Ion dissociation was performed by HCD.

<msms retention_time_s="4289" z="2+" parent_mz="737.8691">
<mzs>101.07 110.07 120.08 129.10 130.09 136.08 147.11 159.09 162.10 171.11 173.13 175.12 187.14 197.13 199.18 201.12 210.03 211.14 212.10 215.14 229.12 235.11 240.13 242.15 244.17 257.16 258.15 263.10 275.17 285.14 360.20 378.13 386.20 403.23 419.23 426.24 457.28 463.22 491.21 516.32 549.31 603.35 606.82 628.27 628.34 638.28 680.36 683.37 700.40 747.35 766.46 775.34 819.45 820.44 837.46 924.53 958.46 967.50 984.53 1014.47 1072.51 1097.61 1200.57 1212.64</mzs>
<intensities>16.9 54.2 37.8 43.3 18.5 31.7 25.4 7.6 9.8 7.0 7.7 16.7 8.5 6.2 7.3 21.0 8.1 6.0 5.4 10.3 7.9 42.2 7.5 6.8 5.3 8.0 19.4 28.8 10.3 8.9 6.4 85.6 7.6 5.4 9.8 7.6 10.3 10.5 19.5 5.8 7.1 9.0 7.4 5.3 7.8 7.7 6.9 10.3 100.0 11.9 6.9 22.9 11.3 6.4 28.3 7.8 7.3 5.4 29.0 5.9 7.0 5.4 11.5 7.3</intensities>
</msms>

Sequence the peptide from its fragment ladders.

Neutral precursor mass: 1473.724 Da, from m/z 737.8691 at charge 2+.

Beginning at water plus a proton (19.018), read the y ions from the C-terminus:
y1 147.11: +128.09 = K
y2 275.17: +128.06 = Q
y3 403.23: +128.06 = Q
y4 516.32: +113.09 = L/I
y5 603.35: +87.03 = S
y6 700.40: +97.05 = P
y7 837.46: +137.06 = H
y8 984.53: +147.07 = F
y9 1097.61: +113.08 = L/I
y10 1212.64: +115.03 = D
How far from the last y ion to MH+? 262.09 = possibly D + F, or M + M (order not shown)

The b series goes from the N-terminus, and its starting value is a proton (1.007):
b2 263.10: +262.09 = possibly D + F, or M + M (order not shown)
b3 378.13: +115.03 = D
b4 491.21: +113.08 = L/I
b5 638.28: +147.07 = F
b6 775.34: +137.06 = H
b 1072.51: +297.17 = an unresolved gap
b 1200.57: +128.06 = Q
From the final b ion to the full peptide (MH+, water subtracted): 256.15 = possibly K + Q (order not shown)

The steps fix [gap 262.09]DLFHPSLQQK, where a mass stands for residues that they leave open. L stands for leucine or isoleucine, which have the same mass.

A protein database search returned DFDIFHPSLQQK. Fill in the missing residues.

262.09 = DF (calculated 262.095)
The whole peptide comes to 1473.725 Da, against 1473.724 measured.

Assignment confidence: 99%
Annotation: {"y1": 147.11, "y2": 275.17, "y3": 403.23, "y4": 516.32, "y5": 603.35, "y6": 700.40, "y7": 837.46, "y7++": 419.23, "y8": 984.53, "y9": 1097.61, "y9++": 549.31, "y10": 1212.64, "y10++": 606.82, "y11++": 680.36, "b2": 263.10, "b3": 378.13, "b4": 491.21, "b5": 638.28, "b6": 775.34, "b9": 1072.51, "b10": 1200.57, "y1-H2O": 129.10, "y1-NH3": 130.09, "y2-H2O": 257.16, "y2-NH3": 258.15, "y3-NH3": 386.20, "y6-NH3": 683.37, "y7-H2O": 819.45, "y8-NH3": 967.50, "a2": 235.11, "a4": 463.22, "a6": 747.35, "internal-SL-CO": 173.13, "internal-SL": 201.12, "internal-DI": 229.12, "internal-LQ": 242.15, "internal-FH": 285.14, "internal-PSLQ": 426.24, "imm(Q)": 101.07, "imm(H)": 110.07, "imm(F)": 120.08}